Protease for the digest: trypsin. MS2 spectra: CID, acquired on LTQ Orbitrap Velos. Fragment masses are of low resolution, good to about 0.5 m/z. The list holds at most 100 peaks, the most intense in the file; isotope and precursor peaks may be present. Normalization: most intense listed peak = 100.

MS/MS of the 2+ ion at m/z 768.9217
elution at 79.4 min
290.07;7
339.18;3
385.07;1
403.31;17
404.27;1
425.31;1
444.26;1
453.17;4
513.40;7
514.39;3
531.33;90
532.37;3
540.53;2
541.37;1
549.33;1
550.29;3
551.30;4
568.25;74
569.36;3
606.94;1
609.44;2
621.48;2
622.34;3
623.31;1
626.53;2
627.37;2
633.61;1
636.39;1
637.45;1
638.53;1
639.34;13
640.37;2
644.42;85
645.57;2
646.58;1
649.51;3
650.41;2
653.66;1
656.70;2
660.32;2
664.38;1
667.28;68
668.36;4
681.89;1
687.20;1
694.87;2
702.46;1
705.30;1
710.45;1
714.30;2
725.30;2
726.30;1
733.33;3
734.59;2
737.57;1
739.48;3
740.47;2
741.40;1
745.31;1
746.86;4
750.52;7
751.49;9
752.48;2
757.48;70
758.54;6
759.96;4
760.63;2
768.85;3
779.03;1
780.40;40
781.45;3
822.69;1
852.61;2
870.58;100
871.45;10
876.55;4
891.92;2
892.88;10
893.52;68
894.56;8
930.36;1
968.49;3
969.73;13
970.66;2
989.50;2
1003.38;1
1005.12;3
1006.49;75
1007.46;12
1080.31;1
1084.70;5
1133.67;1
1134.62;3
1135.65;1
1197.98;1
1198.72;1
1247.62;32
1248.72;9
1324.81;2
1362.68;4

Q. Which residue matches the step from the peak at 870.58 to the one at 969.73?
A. Observed difference: 99.15. Matching residue: valine (V). Residue mass: 99.07.

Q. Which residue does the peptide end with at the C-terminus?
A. Arginine, written R.

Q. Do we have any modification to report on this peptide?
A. The answer is yes: cyclisation to pyroglutamate on the N-terminus.

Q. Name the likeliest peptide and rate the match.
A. (pyro)-QNLNDVLLLQLDR - 0.99

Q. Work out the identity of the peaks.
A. 290.07 y2, 403.31 y3, 531.33 y4, 644.42 y5, 757.48 y6, 870.58 y7, 969.73 y8, 1084.70 y9, 339.18 b3, 453.17 b4, 568.25 b5, 667.28 b6, 780.40 b7, 893.52 b8, 1006.49 b9, 1134.62 b10, 1247.62 b11, 1362.68 b12, 513.40 y4-H2O, 739.48 y6-H2O, 852.61 y7-H2O, 550.29 b5-H2O, 551.30 b5-NH3, 876.55 b8-NH3, 989.50 b9-NH3, 639.34 a6, 759.96 precursor-H2O²⁺, 404.27 y3 13C, 532.37 y4 13C, 569.36 b5 13C, 645.57 y5 13C, 668.36 b6 13C, 758.54 y6 13C, 781.45 b7 13C, 871.45 y7 13C, 894.56 b8 13C, 970.66 y8 13C, 1007.46 b9 13C, 1135.65 b10 13C, 1248.72 b11 13C

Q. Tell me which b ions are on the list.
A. b3, b4, b5, b6, b7, b8, b9, b10, b11 and b12.